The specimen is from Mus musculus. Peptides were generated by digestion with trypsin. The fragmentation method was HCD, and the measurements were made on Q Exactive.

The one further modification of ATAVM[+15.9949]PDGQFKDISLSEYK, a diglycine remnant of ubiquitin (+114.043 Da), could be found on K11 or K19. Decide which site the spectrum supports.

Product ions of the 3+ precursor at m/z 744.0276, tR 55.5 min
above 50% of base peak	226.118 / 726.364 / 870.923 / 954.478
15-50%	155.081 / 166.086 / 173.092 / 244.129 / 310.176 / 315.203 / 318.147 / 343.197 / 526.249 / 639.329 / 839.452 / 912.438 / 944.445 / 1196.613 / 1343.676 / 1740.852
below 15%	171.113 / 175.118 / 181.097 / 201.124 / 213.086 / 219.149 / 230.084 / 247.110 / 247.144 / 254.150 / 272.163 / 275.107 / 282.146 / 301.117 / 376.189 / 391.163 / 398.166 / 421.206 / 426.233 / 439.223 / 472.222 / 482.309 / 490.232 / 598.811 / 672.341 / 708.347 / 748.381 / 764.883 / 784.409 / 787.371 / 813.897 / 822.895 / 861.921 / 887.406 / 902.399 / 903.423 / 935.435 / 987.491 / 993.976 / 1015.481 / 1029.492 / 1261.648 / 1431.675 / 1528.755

It sits on K11: ATAVM[+15.9949]PDGQFK[+114.0429]DISLSEYK. The observation of y2 at 310.176, y6 at 726.364 and y8 at 954.478 is consistent with K11 and inconsistent with K19.

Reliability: almost certain
Annotation: {"155.081": "b2-H2O", "171.113": "internal AV", "173.092": "b2", "201.124": "internal IS", "213.086": "internal PD", "226.118": "b3-H2O", "244.129": "b3", "247.110": "internal VM[+15.9949]", "310.176": "y2", "315.203": "a4", "318.147": "internal AVM[+15.9949]", "343.197": "b4", "398.166": "internal PDGQ", "421.206": "y3-H2O", "426.233": "b5-CH4SO", "439.223": "y3", "472.222": "b5-H2O", "490.232": "b5", "526.249": "y4", "598.811": "y9^2", "639.329": "y5", "672.341": "y10^2", "708.347": "y6-H2O", "726.364": "y6", "764.883": "y12^2", "787.371": "b14-H2O^2", "839.452": "y7", "861.921": "y14-H2O^2", "870.923": "y14^2", "912.438": "y15-CH4SO^2", "935.435": "y15-H2O^2", "944.445": "y15^2", "954.478": "y8", "993.976": "y16^2", "1029.492": "y17^2", "1196.613": "y9", "1343.676": "y10", "1528.755": "y12", "1740.852": "y14"}